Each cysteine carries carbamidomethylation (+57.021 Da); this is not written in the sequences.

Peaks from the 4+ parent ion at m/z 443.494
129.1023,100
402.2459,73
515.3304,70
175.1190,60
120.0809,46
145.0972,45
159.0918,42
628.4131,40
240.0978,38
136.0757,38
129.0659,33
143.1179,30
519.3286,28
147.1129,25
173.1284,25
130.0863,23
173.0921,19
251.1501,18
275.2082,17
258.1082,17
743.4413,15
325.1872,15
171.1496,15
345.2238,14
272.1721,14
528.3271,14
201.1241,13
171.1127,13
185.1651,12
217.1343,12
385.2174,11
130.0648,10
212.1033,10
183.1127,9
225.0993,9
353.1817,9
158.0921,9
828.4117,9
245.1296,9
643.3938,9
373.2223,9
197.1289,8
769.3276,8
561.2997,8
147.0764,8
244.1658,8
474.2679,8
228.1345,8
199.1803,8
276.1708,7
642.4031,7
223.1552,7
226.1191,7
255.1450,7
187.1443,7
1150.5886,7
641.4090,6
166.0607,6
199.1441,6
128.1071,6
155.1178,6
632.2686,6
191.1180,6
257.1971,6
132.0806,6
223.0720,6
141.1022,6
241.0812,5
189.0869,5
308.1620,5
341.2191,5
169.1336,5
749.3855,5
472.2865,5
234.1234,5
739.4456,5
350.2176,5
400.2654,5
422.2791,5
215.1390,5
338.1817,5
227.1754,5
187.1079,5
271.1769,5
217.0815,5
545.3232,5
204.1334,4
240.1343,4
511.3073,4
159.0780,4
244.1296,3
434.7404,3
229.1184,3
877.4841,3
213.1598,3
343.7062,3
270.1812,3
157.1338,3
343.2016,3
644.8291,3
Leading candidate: TAVVLHSWKDDPFKK (0.99)
Modified residues: none | Formula: C83H127N21O22 | Monoisotopic mass: 1769.9465 Da | Share of listed intensity explained: 30% | Bond coverage: 8 of 14 | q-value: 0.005 | Protein match: Peptidase S9 prolyl oligopeptidase catalytic domain-containing protein (TDE_0100, Q73RI8) | Location: 123-137 | Protein's organism: Treponema denticola | Order not fixed by the main ion series: T1-A2, V3-H6, S7-W8
Explained peaks: y1 (147.1129), y2 (275.2082), y3 (422.2791), y4 (519.3286), y6 (749.3855), y7 (877.4841), y9 (1150.5886), b2 (173.0921), y1-H2O (129.1023), y1-NH3 (130.0863), y2-H2O (257.1971), a2 (145.0972), a3 (244.1658), AVV internal (270.1812), LHS internal (338.1817), VLH internal (350.2176), PFK internal (373.2223), F immonium (120.0809), W immonium (159.0918)

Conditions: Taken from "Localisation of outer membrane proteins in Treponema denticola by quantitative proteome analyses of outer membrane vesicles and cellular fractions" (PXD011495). The material is from Treponema denticola ATCC 35405. The sample: strain: ATCC 35405. Proteolytic enzyme: trypsin. Measured on Q Exactive.